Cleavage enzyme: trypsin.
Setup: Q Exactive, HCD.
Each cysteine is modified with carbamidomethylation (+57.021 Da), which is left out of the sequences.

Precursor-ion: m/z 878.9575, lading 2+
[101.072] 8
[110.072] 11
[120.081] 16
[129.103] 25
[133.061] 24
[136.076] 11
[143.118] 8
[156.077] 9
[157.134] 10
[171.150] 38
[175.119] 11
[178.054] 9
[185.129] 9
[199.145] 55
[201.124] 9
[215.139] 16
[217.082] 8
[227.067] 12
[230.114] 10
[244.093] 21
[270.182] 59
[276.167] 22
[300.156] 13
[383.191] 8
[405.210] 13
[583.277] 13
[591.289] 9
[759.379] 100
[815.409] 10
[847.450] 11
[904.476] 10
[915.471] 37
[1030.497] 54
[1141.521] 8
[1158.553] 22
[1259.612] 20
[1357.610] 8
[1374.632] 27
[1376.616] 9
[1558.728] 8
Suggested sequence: VVALDTQN[+0.9840]GVPAWETR (firm, 99%)
Mods: deamidation on N8
Molecular formula: C77H121N21O26
Calculated mass: 1755.8792 Da
Precursor error: +12.1 ppm
Share of listed intensity explained: 72%
Bonds covered: 12 of 15
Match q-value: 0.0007
Precursor neutral mass: 1755.900 Da
Stretches of unproven order: G9-V10, P11-A12
Interpreted peaks:
[101.072] 8 "immonium Q"
[110.072] 11 "n/a"
[120.081] 16 "n/a"
[129.103] 25 "n/a"
[133.061] 24 "n/a"
[136.076] 11 "n/a"
[143.118] 8 "n/a"
[156.077] 9 "n/a"
[157.134] 10 "AL-CO internal"
[171.150] 38 "a2+"
[175.119] 11 "y1+"
[178.054] 9 "n/a"
[185.129] 9 "AL internal"
[199.145] 55 "b2+"
[201.124] 9 "n/a"
[215.139] 16 "n/a"
[217.082] 8 "DT internal"
[227.067] 12 "n/a"
[230.114] 10 "TQ internal"
[244.093] 21 "QN[+0.9840] internal"
[270.182] 59 "b3+"
[276.167] 22 "y2+"
[300.156] 13 "ALD internal"
[383.191] 8 "n/a"
[405.210] 13 "y3+"
[583.277] 13 "n/a"
[591.289] 9 "y4+"
[759.379] 100 "y6+"
[815.409] 10 "n/a"
[847.450] 11 "n/a"
[904.476] 10 "n/a"
[915.471] 37 "y8+"
[1030.497] 54 "y9+"
[1141.521] 8 "y10-NH3+"
[1158.553] 22 "y10+"
[1259.612] 20 "y11+"
[1357.610] 8 "y12-NH3+"
[1374.632] 27 "y12+"
[1376.616] 9 "n/a"
[1558.728] 8 "n/a"